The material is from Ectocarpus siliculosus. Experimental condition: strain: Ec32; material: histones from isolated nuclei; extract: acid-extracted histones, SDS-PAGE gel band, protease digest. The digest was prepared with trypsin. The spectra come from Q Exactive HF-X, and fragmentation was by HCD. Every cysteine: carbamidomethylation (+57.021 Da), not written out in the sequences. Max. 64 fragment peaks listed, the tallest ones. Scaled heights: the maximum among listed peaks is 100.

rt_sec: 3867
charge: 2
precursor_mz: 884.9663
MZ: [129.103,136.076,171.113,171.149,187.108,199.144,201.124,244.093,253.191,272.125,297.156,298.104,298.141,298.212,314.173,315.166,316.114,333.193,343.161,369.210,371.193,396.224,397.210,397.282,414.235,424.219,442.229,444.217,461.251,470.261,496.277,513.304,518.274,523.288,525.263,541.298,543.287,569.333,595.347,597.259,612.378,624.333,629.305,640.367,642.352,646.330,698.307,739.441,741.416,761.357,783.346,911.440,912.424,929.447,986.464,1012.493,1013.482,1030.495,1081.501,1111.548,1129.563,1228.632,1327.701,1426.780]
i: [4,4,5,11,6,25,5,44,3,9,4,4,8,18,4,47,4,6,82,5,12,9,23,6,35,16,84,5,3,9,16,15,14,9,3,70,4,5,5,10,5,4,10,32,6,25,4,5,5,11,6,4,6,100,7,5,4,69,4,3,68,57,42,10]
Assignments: 333.193 -> y2 +WK | 461.251 -> y3 +Q | 518.274 -> y4 +G | 646.330 -> y5 +Q | 761.357 -> y6 +D | 929.447 -> y8 +PA | 1030.495 -> y9 +T | 1129.563 -> y10 +V | 1228.632 -> y11 +V | 1327.701 -> y12 +V | 1426.780 -> y13 +V | 244.093 -> b3 +AGD | 343.161 -> b4 +V | 442.229 -> b5 +V | 541.298 -> b6 +V | 640.367 -> b7 +V | 739.441 -> b8 +V | 129.103 -> y1-H2O | 629.305 -> y5-NH3 | 911.440 -> y8-H2O | 912.424 -> y8-NH3 | 1012.493 -> y9-H2O | 1111.548 -> y10-H2O | 424.219 -> b5-H2O | 523.288 -> b6-H2O | 315.166 -> a4 | 414.235 -> a5 | 513.304 -> a6 | 171.149 -> int(VV-CO) | 199.144 -> int(VV) | 201.124 -> int(VT) | 272.125 -> int(GDV) | 298.212 -> int(VVV) | 314.173 -> int(DVV) | 371.193 -> int(GDVV) | 397.282 -> int(VVVV) | 597.259 -> int(PADQGQ)
Peptide candidates:
* AGDVVVVVTPADQGQWK, probability 0.99
Modifications: none | Formula: C79H125N21O25 | Theoretical neutral mass: 1767.9155 Da | Source protein: DUF1995 domain-containing protein (Esi_0071_0071, D7G642) | Location: 183-199 | Neutral mass: 1767.918 Da | Order not fixed by the main ion series: A1-D3, P10-A11, W16-K17